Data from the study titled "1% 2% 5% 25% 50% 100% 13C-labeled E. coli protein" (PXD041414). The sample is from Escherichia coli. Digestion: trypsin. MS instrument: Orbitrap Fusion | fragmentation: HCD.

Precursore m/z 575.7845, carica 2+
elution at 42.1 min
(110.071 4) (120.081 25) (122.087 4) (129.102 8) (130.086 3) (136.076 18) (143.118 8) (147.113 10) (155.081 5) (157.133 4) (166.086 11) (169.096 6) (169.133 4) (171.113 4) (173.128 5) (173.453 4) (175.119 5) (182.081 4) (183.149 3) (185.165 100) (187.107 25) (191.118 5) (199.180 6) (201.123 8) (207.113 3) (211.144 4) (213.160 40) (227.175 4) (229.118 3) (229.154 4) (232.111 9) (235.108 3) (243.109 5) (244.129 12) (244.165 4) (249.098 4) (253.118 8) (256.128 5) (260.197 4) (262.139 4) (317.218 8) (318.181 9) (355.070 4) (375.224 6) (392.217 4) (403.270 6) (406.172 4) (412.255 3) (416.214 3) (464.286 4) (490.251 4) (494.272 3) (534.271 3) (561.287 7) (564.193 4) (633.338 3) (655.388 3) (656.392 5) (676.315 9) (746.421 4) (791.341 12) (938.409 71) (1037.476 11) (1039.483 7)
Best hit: IVFDDADLDK, 99%
Modified residues: none
Elemental formula: C51H79N11O19
Calculated monoisotopic mass: 1149.5554 Da
Matched intensity: 56%
Backbone bonds with an ion: 9 of 9
Source protein: Succinate-semialdehyde dehydrogenase [NADP(+)] GabD (gabD, P25526)
Position in protein: 263-272
Organism: Escherichia coli
Peak annotations:
m/z 120.081: immonium F
m/z 129.102: y1-18
m/z 130.086: y1-17
m/z 147.113: y1
m/z 185.165: a2
m/z 201.123: internal DL-28
m/z 213.160: b2
m/z 229.118: internal DL
m/z 244.129: y2-18
m/z 262.139: y2
m/z 375.224: y3
m/z 490.251: y4
m/z 561.287: y5
m/z 676.315: y6
m/z 791.341: y7
m/z 938.409: y8
m/z 1037.476: y9